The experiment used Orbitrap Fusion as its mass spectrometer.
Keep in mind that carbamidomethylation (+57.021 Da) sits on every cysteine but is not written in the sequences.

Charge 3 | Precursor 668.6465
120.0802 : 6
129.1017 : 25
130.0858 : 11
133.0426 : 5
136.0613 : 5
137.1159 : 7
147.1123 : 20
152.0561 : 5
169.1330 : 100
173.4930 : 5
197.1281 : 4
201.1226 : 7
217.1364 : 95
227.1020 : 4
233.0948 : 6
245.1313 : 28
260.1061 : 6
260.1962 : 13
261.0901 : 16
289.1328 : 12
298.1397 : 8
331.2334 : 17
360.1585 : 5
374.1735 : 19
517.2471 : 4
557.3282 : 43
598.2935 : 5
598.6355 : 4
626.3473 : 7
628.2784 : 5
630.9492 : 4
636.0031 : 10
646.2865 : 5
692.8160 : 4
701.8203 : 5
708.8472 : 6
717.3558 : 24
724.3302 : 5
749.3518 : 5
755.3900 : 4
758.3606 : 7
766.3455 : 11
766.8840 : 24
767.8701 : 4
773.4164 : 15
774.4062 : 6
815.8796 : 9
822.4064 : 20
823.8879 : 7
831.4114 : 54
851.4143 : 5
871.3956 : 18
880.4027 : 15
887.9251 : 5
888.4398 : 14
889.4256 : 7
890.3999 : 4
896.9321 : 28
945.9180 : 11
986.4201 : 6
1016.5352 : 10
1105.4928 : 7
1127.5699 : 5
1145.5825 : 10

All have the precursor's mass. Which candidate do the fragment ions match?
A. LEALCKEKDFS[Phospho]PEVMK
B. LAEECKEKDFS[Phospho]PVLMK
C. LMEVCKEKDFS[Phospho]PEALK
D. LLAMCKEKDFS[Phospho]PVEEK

Answer: C (LMEVCKEKDFS[Phospho]PEALK). Per candidate, the matched b and y ions number 2 for A, 2 for B, 13 for C and 3 for D.

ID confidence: 0.99
Ion assignments: y1+ (147.1123), y2+ (260.1962), y3+ (331.2334), y5+ (557.3282), y6+ (724.3302), y7+ (871.3956), y8+ (986.4201), y12++ (766.3455), y13++ (815.8796), y14++ (880.4027), y15++ (945.9180), y15+++ (630.9492), b2+ (245.1313), b3+ (374.1735), y1-H2O+ (129.1017), y1-NH3+ (130.0858), y6-H3PO4+ (626.3473), y7-H3PO4+ (773.4164), y8-H3PO4+ (888.4398), y9-H3PO4+ (1016.5352), y10-H3PO4+ (1145.5825), y12-H3PO4++ (717.3558), y13-H3PO4++ (766.8840), y14-H3PO4++ (831.4114), y15-H3PO4++ (896.9321), a2+ (217.1364), internal PE (227.1020), internal ME-CO (233.0948), internal VC (260.1061), internal ME (261.0901), internal CK (289.1328), internal PEA (298.1397), internal MEV (360.1585), internal EVCK (517.2471), imm. F (120.0802), imm. C(cam) (133.0426)